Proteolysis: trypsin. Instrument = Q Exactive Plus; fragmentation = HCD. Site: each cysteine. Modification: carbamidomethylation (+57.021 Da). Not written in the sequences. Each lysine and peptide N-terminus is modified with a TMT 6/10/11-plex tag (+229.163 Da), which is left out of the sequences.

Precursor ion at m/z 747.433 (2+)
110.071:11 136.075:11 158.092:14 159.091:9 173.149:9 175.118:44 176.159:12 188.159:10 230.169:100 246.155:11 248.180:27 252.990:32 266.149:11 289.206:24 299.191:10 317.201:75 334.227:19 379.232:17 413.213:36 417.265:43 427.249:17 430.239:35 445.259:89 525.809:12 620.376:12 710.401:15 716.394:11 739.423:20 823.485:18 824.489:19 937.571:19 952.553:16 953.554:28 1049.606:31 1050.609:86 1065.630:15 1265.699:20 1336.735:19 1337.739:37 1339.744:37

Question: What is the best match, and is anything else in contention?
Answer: SQPPALLQPGTR
Estimated confidence: 0.99

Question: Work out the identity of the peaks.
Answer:
* 158.09 = y1-NH3
* 175.12 = y1
* 230.17 = tag ion
* 266.15 = int PPA
* 289.21 = a1
* 317.20 = b1
* 379.23 = int PPAL
* 413.21 = y4-NH3
* 417.27 = a2
* 427.25 = b2-H2O
* 430.24 = y4
* 445.26 = b2
* 620.38 = int PPALLQ
* 710.40 = b5
* 823.49 = b6
* 824.49 = b6 isotope
* 952.55 = y9
* 1049.61 = y10

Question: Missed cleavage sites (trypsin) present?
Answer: Zero.

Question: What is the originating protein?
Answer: snRNA-activating protein complex subunit 4 (Snapc4, Q8BP86), residues 788 to 799.

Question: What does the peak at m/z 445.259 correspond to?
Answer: The peak at m/z 445.259 is b2: the first 2 residues (SQ), charge 1+.